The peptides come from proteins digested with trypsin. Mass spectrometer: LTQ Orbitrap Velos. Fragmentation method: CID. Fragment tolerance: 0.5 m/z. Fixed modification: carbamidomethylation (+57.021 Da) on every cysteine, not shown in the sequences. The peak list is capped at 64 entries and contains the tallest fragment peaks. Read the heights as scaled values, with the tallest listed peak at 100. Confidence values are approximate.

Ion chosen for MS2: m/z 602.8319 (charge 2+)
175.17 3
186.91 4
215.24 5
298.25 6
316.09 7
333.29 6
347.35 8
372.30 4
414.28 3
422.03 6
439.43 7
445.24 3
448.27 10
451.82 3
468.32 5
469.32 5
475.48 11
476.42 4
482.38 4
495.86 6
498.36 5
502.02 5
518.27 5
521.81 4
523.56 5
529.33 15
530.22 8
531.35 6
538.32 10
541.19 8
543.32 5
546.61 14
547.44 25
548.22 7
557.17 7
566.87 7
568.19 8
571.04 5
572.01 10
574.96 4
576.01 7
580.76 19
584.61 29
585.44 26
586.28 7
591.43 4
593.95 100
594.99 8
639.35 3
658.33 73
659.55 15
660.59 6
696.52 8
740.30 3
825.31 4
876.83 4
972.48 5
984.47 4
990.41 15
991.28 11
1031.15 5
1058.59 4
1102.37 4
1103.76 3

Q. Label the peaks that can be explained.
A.
p-H2O 2+	593.95
y6	658.33
b4	547.44
b4-H2O	529.33
y8	990.41
y9 2+	546.61
y8 iso1	991.28
y4	448.27
y3	347.35
y8-H2O	972.48
y5-H2O	543.32
b2	215.24
b9	1058.59
b6-NH3	740.30

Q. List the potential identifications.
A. LTNW(diox)PITSLK (confidence 90%)